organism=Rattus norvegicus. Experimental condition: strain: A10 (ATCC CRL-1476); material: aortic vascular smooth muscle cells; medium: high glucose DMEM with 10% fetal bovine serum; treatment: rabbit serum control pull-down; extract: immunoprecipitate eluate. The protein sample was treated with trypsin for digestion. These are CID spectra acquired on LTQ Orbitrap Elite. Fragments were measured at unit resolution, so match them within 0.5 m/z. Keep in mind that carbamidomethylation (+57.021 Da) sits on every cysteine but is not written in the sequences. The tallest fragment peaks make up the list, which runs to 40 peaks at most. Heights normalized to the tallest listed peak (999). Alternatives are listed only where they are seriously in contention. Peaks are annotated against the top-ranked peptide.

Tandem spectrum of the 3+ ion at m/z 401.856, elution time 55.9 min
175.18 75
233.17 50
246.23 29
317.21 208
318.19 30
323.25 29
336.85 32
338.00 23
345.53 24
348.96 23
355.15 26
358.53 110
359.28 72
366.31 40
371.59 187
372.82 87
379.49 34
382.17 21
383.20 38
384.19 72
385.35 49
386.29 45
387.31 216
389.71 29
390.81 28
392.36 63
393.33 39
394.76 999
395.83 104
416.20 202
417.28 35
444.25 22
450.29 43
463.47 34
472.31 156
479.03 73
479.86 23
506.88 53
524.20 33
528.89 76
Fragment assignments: 175.18 y1 +R, 246.23 y2 +A, 317.21 y3 +A, 416.20 y4 +V, 472.31 y8++, 394.76 b6++, 417.28 y4 isotope
Suggested sequence: FLICTDVAAR and a calcium ion in place of two protons (+37.947 Da), position not fixed by the fragments
Match confidence: 90%
Organism: Rattus norvegicus | Observed mass: 1202.546 Da